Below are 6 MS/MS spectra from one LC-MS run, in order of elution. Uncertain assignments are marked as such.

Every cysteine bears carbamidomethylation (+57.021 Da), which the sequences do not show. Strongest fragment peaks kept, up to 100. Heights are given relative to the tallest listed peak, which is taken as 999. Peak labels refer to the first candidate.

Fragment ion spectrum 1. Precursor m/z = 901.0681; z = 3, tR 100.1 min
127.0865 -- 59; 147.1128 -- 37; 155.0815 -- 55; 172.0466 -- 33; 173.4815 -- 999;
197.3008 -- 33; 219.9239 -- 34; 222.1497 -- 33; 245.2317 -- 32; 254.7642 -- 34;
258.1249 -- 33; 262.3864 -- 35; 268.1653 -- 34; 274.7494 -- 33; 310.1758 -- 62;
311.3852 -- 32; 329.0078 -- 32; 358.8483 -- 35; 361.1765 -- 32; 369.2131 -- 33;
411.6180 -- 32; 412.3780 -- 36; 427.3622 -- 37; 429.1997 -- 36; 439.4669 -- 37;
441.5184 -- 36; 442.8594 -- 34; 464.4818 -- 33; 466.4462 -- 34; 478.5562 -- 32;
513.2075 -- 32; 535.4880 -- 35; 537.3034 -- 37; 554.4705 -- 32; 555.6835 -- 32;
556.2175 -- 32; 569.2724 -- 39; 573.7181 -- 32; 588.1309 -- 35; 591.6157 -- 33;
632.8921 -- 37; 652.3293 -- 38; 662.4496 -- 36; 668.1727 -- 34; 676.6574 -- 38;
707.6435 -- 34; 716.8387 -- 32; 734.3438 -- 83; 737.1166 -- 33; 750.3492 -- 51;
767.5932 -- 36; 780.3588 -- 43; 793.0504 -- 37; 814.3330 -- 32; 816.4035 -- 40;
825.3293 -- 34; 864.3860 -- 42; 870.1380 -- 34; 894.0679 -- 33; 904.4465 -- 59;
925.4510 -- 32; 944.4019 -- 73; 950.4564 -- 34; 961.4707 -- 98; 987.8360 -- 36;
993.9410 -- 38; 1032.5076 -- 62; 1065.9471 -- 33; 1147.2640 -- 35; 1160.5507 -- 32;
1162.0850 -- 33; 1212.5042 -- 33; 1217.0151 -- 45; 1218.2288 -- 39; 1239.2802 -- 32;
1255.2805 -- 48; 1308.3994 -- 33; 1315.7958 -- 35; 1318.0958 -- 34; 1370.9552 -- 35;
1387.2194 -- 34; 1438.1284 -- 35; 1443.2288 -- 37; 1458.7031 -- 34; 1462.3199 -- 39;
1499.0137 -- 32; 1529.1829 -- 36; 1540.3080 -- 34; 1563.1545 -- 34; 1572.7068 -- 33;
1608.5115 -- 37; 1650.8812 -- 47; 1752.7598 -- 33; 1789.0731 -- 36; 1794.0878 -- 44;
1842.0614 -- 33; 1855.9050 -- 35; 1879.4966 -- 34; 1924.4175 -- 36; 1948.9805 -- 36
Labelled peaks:
147.1128  y1 +K
310.1758  y2 +Y
537.3034  y5 +GGI
652.3293  y6 +N[+0.9840]
864.3860  y14 2+
944.4019  y15 2+ +C
993.9410  y16 2+ +V
1217.0151  y20 2+
155.0815  b2 +GP
268.1653  b3 +I
369.2131  b4 +T
127.0865  a2
Potential peptides:
1. GPITCGQVCPEDFTWHYN[+0.9840]GGIYK as its M+1 isotope (tentative, 50%)
Neutral mass: 2700.182 Da (M+1 peak)

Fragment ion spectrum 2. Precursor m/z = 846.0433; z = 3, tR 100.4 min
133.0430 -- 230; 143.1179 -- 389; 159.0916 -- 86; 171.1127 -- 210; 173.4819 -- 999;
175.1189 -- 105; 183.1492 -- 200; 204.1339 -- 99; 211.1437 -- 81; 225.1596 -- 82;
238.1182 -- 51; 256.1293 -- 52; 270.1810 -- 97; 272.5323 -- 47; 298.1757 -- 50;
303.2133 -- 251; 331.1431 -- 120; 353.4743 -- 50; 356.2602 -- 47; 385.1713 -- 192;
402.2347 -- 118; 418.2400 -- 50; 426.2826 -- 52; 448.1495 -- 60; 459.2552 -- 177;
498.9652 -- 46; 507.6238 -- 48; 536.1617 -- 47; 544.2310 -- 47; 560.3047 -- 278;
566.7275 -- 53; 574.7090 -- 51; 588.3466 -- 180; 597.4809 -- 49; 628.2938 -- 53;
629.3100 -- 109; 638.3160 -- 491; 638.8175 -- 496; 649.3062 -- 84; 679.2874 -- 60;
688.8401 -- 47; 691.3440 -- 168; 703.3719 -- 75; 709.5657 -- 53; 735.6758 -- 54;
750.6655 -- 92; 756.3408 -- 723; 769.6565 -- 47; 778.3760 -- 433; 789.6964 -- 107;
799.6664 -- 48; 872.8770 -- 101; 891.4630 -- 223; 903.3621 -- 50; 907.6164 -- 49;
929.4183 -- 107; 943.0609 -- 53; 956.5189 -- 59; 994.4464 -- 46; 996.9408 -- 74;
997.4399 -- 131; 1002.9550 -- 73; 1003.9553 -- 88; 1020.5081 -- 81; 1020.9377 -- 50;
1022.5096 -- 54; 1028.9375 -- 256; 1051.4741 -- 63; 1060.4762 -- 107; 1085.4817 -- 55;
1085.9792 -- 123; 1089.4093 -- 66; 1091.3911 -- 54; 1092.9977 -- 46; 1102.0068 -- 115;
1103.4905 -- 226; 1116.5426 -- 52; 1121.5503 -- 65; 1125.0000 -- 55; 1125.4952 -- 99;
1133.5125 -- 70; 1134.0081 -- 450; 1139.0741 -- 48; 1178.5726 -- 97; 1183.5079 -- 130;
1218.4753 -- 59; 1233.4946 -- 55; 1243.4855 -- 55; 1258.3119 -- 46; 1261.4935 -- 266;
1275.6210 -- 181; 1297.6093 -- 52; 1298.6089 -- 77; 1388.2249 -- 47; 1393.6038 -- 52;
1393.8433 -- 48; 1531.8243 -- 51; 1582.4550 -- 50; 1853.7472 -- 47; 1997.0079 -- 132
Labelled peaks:
204.1339  y2 +GK
402.2347  y4 +PT
459.2552  y5 +G
560.3047  y6 +T
691.3440  y7 +M
778.3760  y8 +S
891.4630  y9 +I
1020.5081  y10 +E
1121.5503  y11 +T
1178.5726  y12 +G
1275.6210  y13 +P
638.3160  y13 2+
688.8401  y14 2+ +T
872.8770  y17 2+ +CD[+21.9819]A
929.4183  y18 2+ +L
1002.9550  y19 2+ +F
1103.4905  y21 2+ +SN
1183.5079  y22 2+ +C
171.1127  b2 +GL
331.1431  b3 +C
679.2874  b6 +SNF
1089.4093  b9 +LCD[+21.9819]
1261.4935  b11 +AT
629.3100  y13-H2O 2+
994.4464  y19-NH3 2+
1243.4855  b11-H2O
143.1179  a2
1233.4946  a11
238.1182  int(TPG-H2O)
256.1293  int(TPG)
385.1713  int(PGTE)
133.0430  imm(C(cam))
638.8175  y13 2+ isotope
Potential peptides:
1. GLCSNFLCDATPGTEISMTGPTGK, carrying a sodium ion in place of a proton (+21.982 Da) at an undetermined site (good, 90%)
Neutral mass: 2535.108 Da

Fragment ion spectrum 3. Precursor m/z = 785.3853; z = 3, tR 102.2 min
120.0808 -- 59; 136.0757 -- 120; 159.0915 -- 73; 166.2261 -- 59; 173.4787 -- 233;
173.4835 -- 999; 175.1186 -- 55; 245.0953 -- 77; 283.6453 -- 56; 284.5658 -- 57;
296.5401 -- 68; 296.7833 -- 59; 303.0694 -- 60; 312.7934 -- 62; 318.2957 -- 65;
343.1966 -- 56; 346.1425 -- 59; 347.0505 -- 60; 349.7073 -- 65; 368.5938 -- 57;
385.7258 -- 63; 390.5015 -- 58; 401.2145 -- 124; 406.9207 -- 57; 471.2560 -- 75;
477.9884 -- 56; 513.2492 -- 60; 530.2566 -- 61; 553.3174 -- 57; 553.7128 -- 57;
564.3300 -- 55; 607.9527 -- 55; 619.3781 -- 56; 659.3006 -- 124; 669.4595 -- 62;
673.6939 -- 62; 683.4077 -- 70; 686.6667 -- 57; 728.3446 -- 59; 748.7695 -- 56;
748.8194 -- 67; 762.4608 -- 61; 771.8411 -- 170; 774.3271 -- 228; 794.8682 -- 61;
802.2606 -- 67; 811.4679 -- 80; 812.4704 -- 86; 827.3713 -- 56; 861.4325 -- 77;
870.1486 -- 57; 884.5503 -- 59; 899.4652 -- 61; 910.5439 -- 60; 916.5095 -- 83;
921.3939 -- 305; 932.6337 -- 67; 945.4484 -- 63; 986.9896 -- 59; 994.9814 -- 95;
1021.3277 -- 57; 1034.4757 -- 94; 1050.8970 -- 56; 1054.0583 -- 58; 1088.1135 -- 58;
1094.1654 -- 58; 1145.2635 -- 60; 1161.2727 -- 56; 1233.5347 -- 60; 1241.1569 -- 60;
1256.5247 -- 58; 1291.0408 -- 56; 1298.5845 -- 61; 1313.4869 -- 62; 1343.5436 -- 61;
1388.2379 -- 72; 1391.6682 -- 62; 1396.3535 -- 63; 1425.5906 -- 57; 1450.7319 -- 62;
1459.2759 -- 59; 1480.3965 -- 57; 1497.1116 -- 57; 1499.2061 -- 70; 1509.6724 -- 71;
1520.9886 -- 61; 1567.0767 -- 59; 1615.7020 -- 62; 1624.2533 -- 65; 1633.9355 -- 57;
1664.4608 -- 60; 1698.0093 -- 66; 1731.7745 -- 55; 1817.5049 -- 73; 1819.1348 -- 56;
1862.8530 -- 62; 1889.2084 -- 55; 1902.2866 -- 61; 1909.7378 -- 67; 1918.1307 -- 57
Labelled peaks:
175.1186  y1 +R
401.2145  y3 +PE
530.2566  y4 +E
659.3006  y5 +E
774.3271  y6 +D
921.3939  y7 +F
1034.4757  y8 +I
1298.5845  y10 +TY
771.8411  y12 2+ +PM[+15.9949]
728.3446  y19 3+
471.2560  b6
683.4077  b8 +LV
811.4679  b9 +Q
346.1425  int(PM[+15.9949]T)
120.0808  imm(F)
136.0757  imm(Y)
812.4704  b9 isotope
Potential peptides:
1. LGGSGVLVQPM[+15.9949]TYIFDEEPER as its M+1 isotope (firm, 98%)
Elemental formula: C104H161N25O35S
Matched intensity: 23%
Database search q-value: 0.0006
Protein match: ATP phosphoribosyltransferase (CHLRE_09g410650v5, A0A2K3DFM2)
Taxon: Chlamydomonas reinhardtii
Neutral mass: 2353.134 Da (M+1 peak)

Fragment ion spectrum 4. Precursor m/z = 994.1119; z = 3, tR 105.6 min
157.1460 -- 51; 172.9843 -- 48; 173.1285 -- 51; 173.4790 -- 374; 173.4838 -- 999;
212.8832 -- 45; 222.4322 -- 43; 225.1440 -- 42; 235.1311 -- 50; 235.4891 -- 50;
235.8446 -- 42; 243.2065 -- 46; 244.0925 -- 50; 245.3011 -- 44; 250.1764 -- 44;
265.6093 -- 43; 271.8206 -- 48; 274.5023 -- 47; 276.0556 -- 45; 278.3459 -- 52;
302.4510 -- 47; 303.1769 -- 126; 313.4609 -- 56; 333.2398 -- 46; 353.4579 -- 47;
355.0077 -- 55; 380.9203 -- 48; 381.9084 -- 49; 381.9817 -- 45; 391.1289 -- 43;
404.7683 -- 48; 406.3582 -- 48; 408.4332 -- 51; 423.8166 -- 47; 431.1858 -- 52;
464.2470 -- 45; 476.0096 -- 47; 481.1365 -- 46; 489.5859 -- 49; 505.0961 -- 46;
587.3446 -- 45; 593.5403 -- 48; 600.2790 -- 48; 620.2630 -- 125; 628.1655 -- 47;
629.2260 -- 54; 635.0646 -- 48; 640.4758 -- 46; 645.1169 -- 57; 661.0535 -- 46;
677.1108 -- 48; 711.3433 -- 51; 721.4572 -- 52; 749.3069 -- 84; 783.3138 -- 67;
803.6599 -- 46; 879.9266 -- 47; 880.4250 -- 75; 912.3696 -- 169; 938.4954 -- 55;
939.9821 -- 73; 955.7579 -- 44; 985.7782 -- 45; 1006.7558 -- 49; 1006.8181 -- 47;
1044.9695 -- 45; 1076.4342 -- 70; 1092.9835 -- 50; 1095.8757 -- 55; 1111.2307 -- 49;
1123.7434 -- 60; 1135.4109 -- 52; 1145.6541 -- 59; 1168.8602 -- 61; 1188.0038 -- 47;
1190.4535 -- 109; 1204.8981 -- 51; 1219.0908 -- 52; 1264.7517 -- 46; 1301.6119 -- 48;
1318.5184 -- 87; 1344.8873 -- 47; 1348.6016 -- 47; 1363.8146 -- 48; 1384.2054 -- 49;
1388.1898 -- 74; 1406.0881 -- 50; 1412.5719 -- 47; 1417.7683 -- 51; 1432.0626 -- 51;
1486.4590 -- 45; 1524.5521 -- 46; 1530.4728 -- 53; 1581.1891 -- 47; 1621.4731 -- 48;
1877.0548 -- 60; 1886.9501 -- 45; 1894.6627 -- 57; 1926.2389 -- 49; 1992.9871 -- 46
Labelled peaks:
303.1769  y2 +QR
620.2630  y5 +SDD
749.3069  y6 +E
912.3696  y7 +Y
1190.4535  y9 +DY
1318.5184  y11 +GA
1301.6119  b12
173.1285  a2
Potential peptides:
1. SIIGQNCTIQDALVM[+15.9949]GADYYESDDQR as its M+2 isotope (good, 90%)
Elemental formula: C123H192N34O48S2
Matched intensity: 12%
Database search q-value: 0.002
Protein match: Glucose-1-phosphate adenylyltransferase (CHLRE_13g567950v5, A0A2K3CZF3)
Taxon: Chlamydomonas reinhardtii
Neutral mass: 2979.314 Da (M+2 peak)

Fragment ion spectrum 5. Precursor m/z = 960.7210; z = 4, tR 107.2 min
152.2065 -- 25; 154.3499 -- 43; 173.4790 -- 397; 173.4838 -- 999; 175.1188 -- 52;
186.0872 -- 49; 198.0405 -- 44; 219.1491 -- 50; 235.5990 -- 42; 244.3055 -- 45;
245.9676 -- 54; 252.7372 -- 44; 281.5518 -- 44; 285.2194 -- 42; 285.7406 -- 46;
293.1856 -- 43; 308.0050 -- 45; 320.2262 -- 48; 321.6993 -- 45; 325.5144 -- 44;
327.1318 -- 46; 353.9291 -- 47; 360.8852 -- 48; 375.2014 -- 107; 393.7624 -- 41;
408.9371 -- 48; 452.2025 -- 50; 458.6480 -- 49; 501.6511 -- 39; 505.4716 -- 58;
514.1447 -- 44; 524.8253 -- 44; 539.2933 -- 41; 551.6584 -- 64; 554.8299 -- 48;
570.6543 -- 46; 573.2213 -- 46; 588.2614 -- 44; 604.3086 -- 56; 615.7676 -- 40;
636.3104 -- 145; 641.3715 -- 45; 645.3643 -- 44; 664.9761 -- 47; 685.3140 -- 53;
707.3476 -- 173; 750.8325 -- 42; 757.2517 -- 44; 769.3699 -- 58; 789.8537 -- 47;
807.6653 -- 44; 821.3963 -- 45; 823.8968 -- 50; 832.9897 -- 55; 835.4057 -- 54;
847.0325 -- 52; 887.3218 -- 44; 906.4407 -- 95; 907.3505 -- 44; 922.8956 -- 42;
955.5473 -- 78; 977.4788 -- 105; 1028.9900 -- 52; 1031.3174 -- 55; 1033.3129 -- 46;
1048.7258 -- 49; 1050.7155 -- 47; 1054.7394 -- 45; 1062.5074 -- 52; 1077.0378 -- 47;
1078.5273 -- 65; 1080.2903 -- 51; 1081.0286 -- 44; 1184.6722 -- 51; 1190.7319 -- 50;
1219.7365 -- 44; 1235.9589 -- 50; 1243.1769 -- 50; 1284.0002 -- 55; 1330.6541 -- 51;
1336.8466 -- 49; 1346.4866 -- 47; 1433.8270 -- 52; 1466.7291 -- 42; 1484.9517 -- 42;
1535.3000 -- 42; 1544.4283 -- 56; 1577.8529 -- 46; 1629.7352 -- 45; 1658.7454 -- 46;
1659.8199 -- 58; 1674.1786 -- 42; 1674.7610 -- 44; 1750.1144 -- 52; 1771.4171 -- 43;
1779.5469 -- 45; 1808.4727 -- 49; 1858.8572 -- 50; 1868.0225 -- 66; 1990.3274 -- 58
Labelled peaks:
175.1188  y1 +R
636.3104  y6
707.3476  y7 +A
835.4057  y8 +Q
906.4407  y9 +A
977.4788  y10 +A
1078.5273  y11 +T
375.2014  b3 +FVQ
604.3086  b6 +SAA
219.1491  a2
Potential peptides:
1. FVQSAAISPLFDHVVM[+15.9949]GGGQDASQVTTTAAQAGGFEAR as its M+2 isotope (tentative, 60%)
Neutral mass: 3838.855 Da (M+2 peak)

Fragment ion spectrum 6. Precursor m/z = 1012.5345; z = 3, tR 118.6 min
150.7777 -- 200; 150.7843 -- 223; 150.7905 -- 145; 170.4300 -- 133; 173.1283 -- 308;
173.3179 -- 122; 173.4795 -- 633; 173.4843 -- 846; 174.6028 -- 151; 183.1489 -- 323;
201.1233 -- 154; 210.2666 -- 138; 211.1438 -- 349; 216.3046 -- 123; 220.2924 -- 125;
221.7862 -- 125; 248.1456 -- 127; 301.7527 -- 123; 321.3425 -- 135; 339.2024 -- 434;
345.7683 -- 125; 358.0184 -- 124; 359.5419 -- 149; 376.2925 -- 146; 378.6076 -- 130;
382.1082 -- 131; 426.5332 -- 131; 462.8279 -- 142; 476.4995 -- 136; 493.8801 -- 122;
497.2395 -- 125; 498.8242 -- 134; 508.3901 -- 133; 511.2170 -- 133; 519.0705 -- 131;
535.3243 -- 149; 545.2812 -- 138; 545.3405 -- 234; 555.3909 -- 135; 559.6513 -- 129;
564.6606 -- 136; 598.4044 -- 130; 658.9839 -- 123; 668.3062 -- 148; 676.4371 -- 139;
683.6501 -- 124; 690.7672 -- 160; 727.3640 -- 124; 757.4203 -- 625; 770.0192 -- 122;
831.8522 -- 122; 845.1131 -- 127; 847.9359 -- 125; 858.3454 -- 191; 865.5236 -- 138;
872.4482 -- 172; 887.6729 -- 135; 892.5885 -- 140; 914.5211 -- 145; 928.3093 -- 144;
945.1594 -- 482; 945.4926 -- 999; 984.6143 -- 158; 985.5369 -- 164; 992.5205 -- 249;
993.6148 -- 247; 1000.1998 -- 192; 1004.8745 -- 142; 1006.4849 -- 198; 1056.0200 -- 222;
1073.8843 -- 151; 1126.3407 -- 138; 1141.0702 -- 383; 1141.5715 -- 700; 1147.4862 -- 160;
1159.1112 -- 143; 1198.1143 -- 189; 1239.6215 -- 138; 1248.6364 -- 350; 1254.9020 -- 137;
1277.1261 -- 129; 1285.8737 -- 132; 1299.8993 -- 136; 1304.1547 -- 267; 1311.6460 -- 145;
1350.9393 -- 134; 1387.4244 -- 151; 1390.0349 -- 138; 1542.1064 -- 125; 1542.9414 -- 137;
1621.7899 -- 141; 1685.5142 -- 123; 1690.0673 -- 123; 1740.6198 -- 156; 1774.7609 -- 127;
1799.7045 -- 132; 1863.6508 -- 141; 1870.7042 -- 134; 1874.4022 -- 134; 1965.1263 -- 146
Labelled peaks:
545.3405  y5
757.4203  y7 +PD
872.4482  y8 +D
1006.4849  y17 2+
1056.0200  y18 2+ +V
1141.0702  y20 2+ +GL
945.1594  y25 3+
201.1233  b2 +SL
1239.6215  y22-NH3 2+
173.1283  a2
945.4926  y25 3+ isotope
1141.5715  y20 2+ isotope
Potential peptides:
1. SLPIQTIGLVLYDDNLDKYDPDTAVVR as its M+2 isotope (good, 85%)
Elemental formula: C136H217N33O45
Matched intensity: 24%
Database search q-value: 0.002
Protein match: Uncharacterized protein (CHLRE_04g217934v5, A0A2K3DTH0)
Taxon: Chlamydomonas reinhardtii
Neutral mass: 3034.582 Da (M+2 peak)

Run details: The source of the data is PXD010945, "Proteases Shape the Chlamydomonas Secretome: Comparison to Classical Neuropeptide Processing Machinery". Organism: Chlamydomonas reinhardtii. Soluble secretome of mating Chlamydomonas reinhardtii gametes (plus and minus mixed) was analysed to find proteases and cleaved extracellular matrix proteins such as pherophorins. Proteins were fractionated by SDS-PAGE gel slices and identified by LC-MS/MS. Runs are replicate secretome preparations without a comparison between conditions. Recorded for this sample: material: soluble secretome of mating gametes; extract: SDS-PAGE gel slice, tryptic digest. Proteins were cut into peptides with trypsin. Spectra were recorded on Orbitrap Fusion using HCD fragmentation.